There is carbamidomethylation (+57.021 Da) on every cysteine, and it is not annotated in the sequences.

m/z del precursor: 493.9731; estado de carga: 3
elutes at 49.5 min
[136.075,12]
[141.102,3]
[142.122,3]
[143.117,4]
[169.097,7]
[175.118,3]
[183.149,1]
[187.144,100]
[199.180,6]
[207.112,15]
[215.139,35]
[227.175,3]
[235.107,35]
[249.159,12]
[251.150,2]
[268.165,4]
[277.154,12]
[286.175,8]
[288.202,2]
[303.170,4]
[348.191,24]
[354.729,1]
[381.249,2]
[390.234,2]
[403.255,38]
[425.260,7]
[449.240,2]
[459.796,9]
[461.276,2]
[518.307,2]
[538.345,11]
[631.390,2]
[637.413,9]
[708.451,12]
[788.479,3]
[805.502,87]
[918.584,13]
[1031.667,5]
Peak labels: 175.118 (y1 +R), 288.202 (y2 +I), 425.260 (y3 +H), 538.345 (y4 +I), 637.413 (y5 +V), 708.451 (y6 +A), 354.729 (y6 2+), 805.502 (y7 +P), 403.255 (y7 2+), 918.584 (y8 +L), 459.796 (y8 2+), 1031.667 (y9 +I), 215.139 (b2 +TL), 286.175 (b3 +A), 449.240 (b4 +Y), 788.479 (y7-NH3), 268.165 (b3-H2O), 187.144 (a2), 141.102 (internal PA-CO), 169.097 (internal PA), 199.180 (internal IL-CO), 207.112 (internal AY-CO), 227.175 (internal IL), 235.107 (internal AY), 249.159 (internal YI-CO), 251.150 (internal IH), 277.154 (internal YI), 348.191 (internal LAY), 381.249 (internal LPAV), 461.276 (internal LAYI), 518.307 (internal PAVIH), 631.390 (internal PAVIHI), 136.075 (Imm-Y)
Shortlist:
1) TLAYILPAVIHIR (0.99)
Modifications: none
Molecular formula: C71H118N18O16
Calculated mass: 1478.8973 Da
Precursor error: +0.1 ppm
Backbone bonds with an ion: 11 of 12
Measured neutral mass: 1478.897 Da
Order taken from the database: T1-L2

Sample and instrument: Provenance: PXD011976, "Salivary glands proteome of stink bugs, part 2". This one is from Nezara viridula. Conditions of this sample: material: salivary glands; sex and stage: mature female; extract: soluble protein extract, trypsin digest. Digestion enzyme: trypsin. Tandem mass spectra were obtained on Q Exactive Plus.